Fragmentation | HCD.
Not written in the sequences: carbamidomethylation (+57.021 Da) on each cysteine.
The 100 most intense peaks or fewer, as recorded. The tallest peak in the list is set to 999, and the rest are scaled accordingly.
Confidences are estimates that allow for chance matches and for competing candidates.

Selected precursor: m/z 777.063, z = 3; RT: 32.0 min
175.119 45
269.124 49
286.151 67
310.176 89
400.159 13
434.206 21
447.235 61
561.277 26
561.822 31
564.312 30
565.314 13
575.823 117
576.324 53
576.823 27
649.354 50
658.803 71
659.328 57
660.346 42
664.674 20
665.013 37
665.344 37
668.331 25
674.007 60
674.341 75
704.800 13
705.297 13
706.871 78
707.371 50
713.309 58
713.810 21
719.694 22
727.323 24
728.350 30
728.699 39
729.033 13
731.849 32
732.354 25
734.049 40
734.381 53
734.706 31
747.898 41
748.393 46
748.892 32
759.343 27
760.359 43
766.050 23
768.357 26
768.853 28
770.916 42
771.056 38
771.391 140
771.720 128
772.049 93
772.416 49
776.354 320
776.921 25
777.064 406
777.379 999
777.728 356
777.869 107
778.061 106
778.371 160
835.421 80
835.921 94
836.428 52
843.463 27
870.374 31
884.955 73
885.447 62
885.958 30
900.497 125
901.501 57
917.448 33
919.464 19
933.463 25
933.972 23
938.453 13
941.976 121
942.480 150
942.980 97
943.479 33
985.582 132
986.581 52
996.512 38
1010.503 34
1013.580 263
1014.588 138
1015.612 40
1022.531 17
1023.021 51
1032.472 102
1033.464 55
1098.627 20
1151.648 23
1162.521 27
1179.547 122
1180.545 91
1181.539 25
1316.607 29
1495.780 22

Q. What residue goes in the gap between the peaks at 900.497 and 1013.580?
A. Delta = 113.083; match: leucine or isoleucine (L/I) (residue mass 113.084).

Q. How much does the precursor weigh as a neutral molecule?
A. The neutral mass is 2328.167 Da, from (m/z − 1.00728) × 3.

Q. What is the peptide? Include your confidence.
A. ERPYIIAGLHFDQEVNHYK
Estimated probability: 0.98

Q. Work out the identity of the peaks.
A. 310.18 y2 | 447.24 y3 | 561.28 y4 | 660.35 y5 | 917.45 y7 | 1032.47 y8 | 1179.55 y9 | 1316.61 y10 | 658.80 y10++ | 835.92 y14++ | 734.05 y18+++ | 286.15 b2 | 843.46 b7 | 900.50 b8 | 1013.58 b9 | 575.82 b10++ | 649.35 b11++ | 706.87 b12++ | 835.42 b14++ | 884.96 b15++ | 941.98 b16++ | 1010.50 b17++ | 1162.52 y9-NH3 | 269.12 b2-NH3 | 933.46 b16-NH3++ | 985.58 a9 | 771.06 p-H2O+++ | 771.39 p-NH3+++ | 777.06 p+++ | 400.16 int HFD | 576.32 b10++ isotope | 576.82 b10++ 2nd isotope | 707.37 b12++ isotope | 734.38 y18+++ isotope | 771.72 p-NH3+++ isotope | 772.05 p-NH3+++ 2nd isotope | 836.43 y14++ isotope | 901.50 b8 isotope | 933.97 b16-NH3++ isotope | 942.48 b16++ isotope | 942.98 b16++ 2nd isotope | 943.48 b16++ 3rd isotope | 986.58 a9 isotope | 1014.59 b9 isotope | 1180.55 y9 isotope | 1181.54 y9 2nd isotope